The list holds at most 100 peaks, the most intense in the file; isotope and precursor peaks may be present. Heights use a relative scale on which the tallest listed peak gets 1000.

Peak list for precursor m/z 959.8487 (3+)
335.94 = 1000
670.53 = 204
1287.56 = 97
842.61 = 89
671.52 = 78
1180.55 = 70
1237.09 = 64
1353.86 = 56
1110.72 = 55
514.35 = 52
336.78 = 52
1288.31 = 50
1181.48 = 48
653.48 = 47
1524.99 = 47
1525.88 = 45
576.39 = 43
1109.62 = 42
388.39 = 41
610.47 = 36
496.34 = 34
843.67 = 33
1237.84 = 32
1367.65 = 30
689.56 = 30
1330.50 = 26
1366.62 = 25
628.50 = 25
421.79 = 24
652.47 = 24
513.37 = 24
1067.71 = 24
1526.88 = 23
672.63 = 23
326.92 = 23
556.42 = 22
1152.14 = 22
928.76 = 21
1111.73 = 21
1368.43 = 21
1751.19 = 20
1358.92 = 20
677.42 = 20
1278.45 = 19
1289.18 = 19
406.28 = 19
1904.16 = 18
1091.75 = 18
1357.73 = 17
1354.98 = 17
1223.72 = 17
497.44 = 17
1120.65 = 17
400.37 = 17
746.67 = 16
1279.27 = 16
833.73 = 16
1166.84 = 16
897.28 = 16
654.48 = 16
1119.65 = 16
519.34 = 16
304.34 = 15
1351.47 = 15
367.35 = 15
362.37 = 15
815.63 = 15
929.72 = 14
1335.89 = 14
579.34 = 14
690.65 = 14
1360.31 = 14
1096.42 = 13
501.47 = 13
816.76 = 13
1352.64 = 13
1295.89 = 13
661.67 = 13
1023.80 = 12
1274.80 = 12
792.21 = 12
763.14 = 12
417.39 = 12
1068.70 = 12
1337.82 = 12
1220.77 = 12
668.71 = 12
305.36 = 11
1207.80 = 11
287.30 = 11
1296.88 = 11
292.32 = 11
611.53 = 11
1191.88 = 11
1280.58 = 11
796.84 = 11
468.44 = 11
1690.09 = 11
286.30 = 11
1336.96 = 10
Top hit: [+304.2054]-TLGLGSLYGENDLLGLDGDPLRER
ID confidence: 0.99
Modifications: an iTRAQ 8-plex tag on the N-terminus; Precursor error: +2.0 ppm; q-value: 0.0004; Protein match: Rho guanine nucleotide exchange factor 11 (Arhgef11, Q9ES67)
Peaks accounted for: y5 670.53, y5 2+ 335.94, y7 842.61, y7 2+ 421.79, y12 1353.86, y22 2+ 1180.55, y23 2+ 1237.09, b3 576.39, b4 689.56, b12 1524.99, b14 1751.19, b22 2+ 1287.56, y4-NH3 556.42, y5-H2O 652.47, y5-NH3 653.48, y10-NH3 1110.72, b7-H2O 928.76, y5-NH3 isotope 654.48, b4 isotope 690.65, y7 isotope 843.67, b7-H2O isotope 929.72, y10-NH3 isotope 1111.73, y12 isotope 1354.98, b12 isotope 1525.88

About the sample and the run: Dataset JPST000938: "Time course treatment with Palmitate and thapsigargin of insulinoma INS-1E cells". Sample from Rattus rattus. Conditions of this sample: material: INS-1E insulinoma cells; strain: INS-1E. The protease used was trypsin. Mass spectrometer LTQ Orbitrap Velos, fragmentation CID. MS2 resolution: low (0.5 m/z tolerance).